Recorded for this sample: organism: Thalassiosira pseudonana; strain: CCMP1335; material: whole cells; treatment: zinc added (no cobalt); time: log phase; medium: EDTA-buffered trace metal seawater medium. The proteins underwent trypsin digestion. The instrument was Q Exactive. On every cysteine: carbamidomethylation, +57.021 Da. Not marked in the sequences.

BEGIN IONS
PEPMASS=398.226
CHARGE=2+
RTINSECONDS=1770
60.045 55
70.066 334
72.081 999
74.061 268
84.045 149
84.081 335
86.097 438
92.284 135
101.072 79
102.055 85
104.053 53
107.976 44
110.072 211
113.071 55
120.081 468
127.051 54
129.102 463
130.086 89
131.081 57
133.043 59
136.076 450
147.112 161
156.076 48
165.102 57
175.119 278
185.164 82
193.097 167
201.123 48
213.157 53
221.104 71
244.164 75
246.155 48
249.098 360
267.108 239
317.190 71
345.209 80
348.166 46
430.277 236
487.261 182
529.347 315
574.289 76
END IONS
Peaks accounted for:
| m/z | ion |
|---|---|
| 175.119 | y1 |
| 246.155 | y2 |
| 317.190 | y3 |
| 430.277 | y4 |
| 529.347 | y5 |
| 267.108 | b2 |
| 249.098 | b2-H2O |
| 348.166 | b3-H2O |
| 102.055 | a1 |
| 185.164 | internal VI-CO |
| 213.157 | internal VI |
| 72.081 | imm. V |
| 84.045 | imm. E-H2O |
| 86.097 | imm. L/I |
| 110.072 | imm. H |
Best match: EHVIAAR
Match confidence: 99%
Also possible: none found
PTMs: none
Molecular formula: C34H58N12O10
Theoretical neutral mass: 794.4399 Da
Explained intensity: 48%
Cleavages seen: 5 of 6
Precursor neutral mass: 794.437 Da
Order taken from the database: E1-H2